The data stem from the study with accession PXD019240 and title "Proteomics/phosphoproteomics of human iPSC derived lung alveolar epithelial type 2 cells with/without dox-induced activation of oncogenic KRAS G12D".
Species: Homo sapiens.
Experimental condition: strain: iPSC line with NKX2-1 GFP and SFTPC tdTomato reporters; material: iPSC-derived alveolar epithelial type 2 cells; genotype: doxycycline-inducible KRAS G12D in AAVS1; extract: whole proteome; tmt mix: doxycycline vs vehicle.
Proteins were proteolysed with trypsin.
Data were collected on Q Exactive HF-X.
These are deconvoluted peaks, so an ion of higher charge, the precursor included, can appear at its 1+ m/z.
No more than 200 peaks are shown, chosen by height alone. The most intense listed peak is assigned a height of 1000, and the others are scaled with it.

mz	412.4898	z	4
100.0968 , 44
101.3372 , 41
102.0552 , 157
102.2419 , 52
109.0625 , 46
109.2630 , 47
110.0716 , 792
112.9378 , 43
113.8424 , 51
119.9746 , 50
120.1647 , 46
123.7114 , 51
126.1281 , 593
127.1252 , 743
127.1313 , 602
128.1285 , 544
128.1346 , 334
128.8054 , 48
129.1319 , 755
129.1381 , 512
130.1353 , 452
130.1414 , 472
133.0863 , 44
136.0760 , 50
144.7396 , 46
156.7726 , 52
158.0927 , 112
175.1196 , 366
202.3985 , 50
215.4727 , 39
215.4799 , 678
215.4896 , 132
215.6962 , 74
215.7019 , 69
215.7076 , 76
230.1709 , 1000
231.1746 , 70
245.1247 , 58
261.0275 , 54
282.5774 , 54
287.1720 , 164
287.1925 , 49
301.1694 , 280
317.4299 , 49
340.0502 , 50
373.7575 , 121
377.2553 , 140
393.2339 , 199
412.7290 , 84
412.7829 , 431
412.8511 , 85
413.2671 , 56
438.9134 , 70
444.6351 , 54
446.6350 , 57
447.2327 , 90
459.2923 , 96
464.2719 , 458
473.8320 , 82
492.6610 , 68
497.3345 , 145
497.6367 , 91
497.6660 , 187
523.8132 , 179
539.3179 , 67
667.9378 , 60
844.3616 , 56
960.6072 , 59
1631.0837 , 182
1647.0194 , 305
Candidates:
- [+229.1629]-YAHEK[+229.1629]LNASR: very high, 99%
PTMs: a TMT 6/10/11-plex tag on the N-terminus and a TMT 6/10/11-plex tag on K5
Chemical formula: C67[13C]8H121N19[15N]2O20
Theoretical neutral mass: 1645.9306 Da
Precursor mass error: -0.3 ppm
Explained intensity: 66%
Backbone bonds with an ion: 6 of 9
Protein: Alanine--tRNA ligase, cytoplasmic (AARS1, P49588)
Position in protein: 334-343
Observed mass: 1645.930 Da
Interpreted peaks:
tag ion 230.1709
immonium H 110.0716
reporter 129.1319
reporter 127.1252
reporter 127.1313
reporter 126.1281
reporter 128.1285
reporter 129.1381
reporter 130.1414
b2 464.2719
reporter 130.1353
y1 175.1196
reporter 128.1346
b3++ 301.1694
b1 393.2339
y7++ 523.8132
immonium E 102.0552
y1-NH3 158.0927
y6++ 459.2923
y4 447.2327
tag ion M+1 231.1746
y2-NH3 245.1247
immonium Y 136.0760